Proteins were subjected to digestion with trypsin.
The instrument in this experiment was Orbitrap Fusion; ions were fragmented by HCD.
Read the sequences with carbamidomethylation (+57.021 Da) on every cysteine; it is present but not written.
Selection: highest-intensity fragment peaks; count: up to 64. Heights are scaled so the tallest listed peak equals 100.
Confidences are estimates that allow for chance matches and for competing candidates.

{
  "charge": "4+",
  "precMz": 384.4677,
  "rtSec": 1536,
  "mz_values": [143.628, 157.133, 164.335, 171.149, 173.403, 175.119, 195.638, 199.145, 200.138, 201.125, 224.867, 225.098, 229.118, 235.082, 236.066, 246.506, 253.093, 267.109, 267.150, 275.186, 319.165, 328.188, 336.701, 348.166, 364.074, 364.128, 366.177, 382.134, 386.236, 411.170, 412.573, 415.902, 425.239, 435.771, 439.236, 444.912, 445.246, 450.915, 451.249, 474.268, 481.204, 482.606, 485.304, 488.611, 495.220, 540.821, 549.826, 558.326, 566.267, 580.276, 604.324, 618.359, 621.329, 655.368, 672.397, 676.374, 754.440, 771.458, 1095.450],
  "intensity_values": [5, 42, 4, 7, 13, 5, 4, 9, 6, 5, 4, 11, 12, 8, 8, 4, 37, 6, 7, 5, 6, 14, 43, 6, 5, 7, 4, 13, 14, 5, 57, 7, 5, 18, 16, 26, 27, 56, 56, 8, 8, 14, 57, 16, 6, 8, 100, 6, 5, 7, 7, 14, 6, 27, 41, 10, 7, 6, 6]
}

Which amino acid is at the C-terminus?
Arginine (R).

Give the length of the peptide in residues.
13 residues in total.

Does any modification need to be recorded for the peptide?
No.

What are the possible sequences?
AIDHEVVVPFRPR (confidence 99%)

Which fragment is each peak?
157.133 -> a2; 171.149 -> internal VV-CO; 175.119 -> y1; 199.145 -> internal VV; 201.125 -> internal ID-CO; 225.098 -> internal DH-CO; 229.118 -> internal ID; 253.093 -> internal DH; 267.109 -> internal HE; 328.188 -> y5-NH3++; 336.701 -> y5++; 364.128 -> internal DHE-H2O; 366.177 -> internal IDH; 382.134 -> internal DHE; 386.236 -> y6++; 412.573 -> y10+++; 435.771 -> y7++; 450.915 -> y11+++; 451.249 -> y11+++ isotope; 481.204 -> internal DHEV; 485.304 -> y8++; 488.611 -> y12+++; 495.220 -> internal IDHE; 540.821 -> y9-H2O++; 549.826 -> y9++; 618.359 -> y10++; 655.368 -> y5-NH3; 672.397 -> y5; 754.440 -> y6-NH3; 771.458 -> y6